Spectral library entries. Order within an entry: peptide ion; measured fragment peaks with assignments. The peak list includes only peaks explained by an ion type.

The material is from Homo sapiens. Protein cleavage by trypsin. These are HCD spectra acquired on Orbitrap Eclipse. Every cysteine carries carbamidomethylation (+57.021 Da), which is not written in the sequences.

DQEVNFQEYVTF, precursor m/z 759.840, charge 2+
102.055|3.5 imm(E)
120.080|42.8 imm(F)
136.075|33.5 imm(Y)
166.086|28.7 y1
173.128|3.8 VT-CO internal
183.112|3.8 VT-H2O internal
201.123|7.1 VT internal
214.118|3.5 VN internal
226.082|5.5 b2-H2O
227.067|5.2 b2-NH3
244.093|24.0 b2
249.123|11.4 y2-H2O
258.109|6.7 QE internal
262.120|3.9 NF internal
267.134|100.0 y2
276.134|4.8 FQ internal
343.161|4.2 EVN internal
361.189|3.5 VNF internal
366.202|5.5 y3
373.138|24.7 b3
421.173|4.1 QEY internal
472.207|17.4 b4
519.221|4.5 NFQE internal
529.268|10.1 y4
586.251|7.6 b5
658.313|5.8 y5
733.322|15.5 b6
750.849|4.8 prec-H2O²⁺
751.334|9.0 prec-NH3²⁺
768.354|4.2 y6-H2O
786.373|7.4 y6
861.375|7.1 b7
933.453|4.7 y7
990.423|18.2 b8
1047.491|9.5 y8
1136.468|6.3 b9-NH3
1153.483|11.3 b9
1235.532|9.1 b10-NH3
1252.556|47.0 b10
1353.604|4.1 b11
Est. probability: 99%

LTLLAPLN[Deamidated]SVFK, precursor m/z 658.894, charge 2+
120.081|14.6 imm(F)
129.102|8.5 y1-H2O
130.086|4.7 y1-NH3
141.102|2.9 AP-CO internal
147.113|7.7 y1
157.134|2.6 LA-CO internal
169.097|2.1 AP internal
183.149|12.2 PL-CO internal
185.128|4.9 LA internal
187.144|22.9 a2
197.128|27.6 b2-H2O
199.181|9.6 LL-CO internal
203.066|2.3 N[Deamidated]S internal
211.144|6.8 PL internal
215.139|28.1 b2
227.175|9.4 LL internal
294.181|18.0 y2
298.213|4.9 LLA internal
310.213|50.1 b3-H2O
326.172|6.2 PLN[Deamidated] internal
328.223|19.0 b3
393.251|3.5 y3
399.261|10.7 TLLA internal
403.226|4.5 y7²⁺
413.202|5.3 PLN[Deamidated]S internal
413.312|7.6 a4
441.309|15.0 b4
480.283|17.2 y4
484.351|4.4 a5
494.336|6.2 b5-H2O
512.271|2.9 PLN[Deamidated]SV internal
512.346|32.7 b5
551.831|7.4 y10²⁺
595.309|21.0 y5
649.891|6.7 prec-H2O²⁺
708.393|4.8 y6
787.433|4.0 y7-H2O
805.446|100.0 y7
858.476|3.5 y8-H2O
876.482|51.3 y8
989.568|19.1 y9
1102.647|13.3 y10
Est. probability: 99%

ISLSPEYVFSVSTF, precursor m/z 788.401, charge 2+
120.081|100.0 imm(F)
136.075|76.2 imm(Y)
166.086|31.1 y1
173.129|11.7 a2
201.123|25.4 b2
267.135|27.5 y2
296.196|20.2 b3-H2O
354.166|16.8 y3
390.166|21.4 PEY internal
401.239|12.2 b4
489.231|10.0 PEYV internal
540.262|14.5 y5
687.336|43.0 y6
786.410|22.7 y7
871.454|19.4 b8-H2O
889.466|32.2 b8
Est. probability: 99%